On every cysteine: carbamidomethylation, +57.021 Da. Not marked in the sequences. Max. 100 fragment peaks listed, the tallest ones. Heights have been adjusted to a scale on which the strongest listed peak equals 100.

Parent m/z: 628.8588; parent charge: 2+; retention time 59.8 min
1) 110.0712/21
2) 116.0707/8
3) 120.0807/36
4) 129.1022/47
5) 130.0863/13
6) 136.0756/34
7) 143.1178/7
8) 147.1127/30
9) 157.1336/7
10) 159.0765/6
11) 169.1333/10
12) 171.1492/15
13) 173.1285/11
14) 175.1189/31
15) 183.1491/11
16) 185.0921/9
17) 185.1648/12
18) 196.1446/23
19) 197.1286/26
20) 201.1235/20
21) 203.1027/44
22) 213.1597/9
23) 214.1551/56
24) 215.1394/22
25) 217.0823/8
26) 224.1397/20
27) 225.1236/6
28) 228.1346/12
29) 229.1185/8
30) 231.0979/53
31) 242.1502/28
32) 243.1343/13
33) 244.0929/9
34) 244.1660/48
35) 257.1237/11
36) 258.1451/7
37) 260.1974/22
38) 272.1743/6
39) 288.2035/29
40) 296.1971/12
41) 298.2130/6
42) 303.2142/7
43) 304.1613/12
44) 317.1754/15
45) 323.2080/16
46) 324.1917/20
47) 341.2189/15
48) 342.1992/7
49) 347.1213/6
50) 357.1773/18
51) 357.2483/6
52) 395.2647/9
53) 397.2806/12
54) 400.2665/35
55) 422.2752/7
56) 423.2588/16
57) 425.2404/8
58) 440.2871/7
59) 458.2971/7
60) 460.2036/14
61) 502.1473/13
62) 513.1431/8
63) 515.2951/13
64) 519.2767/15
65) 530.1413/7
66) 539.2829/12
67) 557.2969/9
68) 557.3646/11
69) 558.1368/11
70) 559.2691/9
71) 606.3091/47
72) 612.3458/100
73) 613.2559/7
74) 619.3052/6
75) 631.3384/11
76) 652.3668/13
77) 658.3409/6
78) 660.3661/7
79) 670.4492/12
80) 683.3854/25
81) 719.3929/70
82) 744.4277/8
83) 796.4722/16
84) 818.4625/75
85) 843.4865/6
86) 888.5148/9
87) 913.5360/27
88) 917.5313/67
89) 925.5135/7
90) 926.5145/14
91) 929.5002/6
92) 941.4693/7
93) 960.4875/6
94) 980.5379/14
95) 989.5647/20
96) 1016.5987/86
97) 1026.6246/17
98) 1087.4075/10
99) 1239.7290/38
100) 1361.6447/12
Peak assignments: y1 (147.1127); y2 (244.1660); y3 (357.2483); y4 (458.2971); y5 (557.3646); y6 (670.4492); y8 (913.5360); y9 (1026.6246); b2 (231.0979); y1-H2O (129.1022); y1-NH3 (130.0863); y4-H2O (440.2871); a2 (203.1027)
Putative peptide: TEINEIVTIPK (good)
Monoisotopic mass: 1255.7024 Da
Bonds covered: 8 of 10
Neutral mass: 1255.703 Da
Residues the ladder does not order: T1-E2, N4-E5
Probable co-eluting peptide: QIVVVLSGSDIK/2 at m/z 629.37, with b2 (242.1502); y2 (260.1974); b3 (341.2189); y5 (519.2767); y6 (606.3091); y7 (719.3929); y8 (818.4625); y9 (917.5313); y10 (1016.5987)

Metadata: Enzyme used for proteolysis: trypsin. What were the spectra measured on? Orbitrap Exploris 480.